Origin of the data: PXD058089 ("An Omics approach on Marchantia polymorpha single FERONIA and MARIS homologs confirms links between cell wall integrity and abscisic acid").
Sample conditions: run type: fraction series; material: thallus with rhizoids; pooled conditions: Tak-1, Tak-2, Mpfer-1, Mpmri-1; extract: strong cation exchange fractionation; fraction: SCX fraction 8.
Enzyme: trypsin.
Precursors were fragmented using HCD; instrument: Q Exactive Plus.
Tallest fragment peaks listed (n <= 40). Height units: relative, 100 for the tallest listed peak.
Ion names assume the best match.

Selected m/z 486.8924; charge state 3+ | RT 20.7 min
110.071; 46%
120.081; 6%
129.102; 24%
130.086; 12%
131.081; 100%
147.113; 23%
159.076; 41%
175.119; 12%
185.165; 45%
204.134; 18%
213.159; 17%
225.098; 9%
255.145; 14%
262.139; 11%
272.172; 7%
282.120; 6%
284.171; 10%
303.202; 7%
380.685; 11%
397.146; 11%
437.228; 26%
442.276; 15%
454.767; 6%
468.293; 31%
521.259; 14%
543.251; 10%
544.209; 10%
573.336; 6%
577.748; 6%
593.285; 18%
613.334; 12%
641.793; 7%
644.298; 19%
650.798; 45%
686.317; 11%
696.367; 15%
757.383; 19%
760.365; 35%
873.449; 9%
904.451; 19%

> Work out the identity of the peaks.
y1 = 147.113 | y2 = 262.139 | y5 = 543.251 | y6 = 644.298 | y7 = 757.383 | y8 = 904.451 | y9(2+) = 521.259 | y11(2+) = 593.285 | y12(2+) = 650.798 | y13(2+) = 686.317 | b2 = 159.076 | y1-H2O = 129.102 | y1-NH3 = 130.086 | y12-H2O(2+) = 641.793 | a2 = 131.081 | int. SH = 225.098 | int. GSH = 282.120 | int. DGSH = 397.146 | immonium H = 110.071 | immonium F = 120.081

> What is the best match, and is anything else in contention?
- SADGSHFITGSHDK, 99%

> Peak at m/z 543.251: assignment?
The m/z 543.251 peak is y5, meaning the last 5 residues (GSHDK), charge 1+.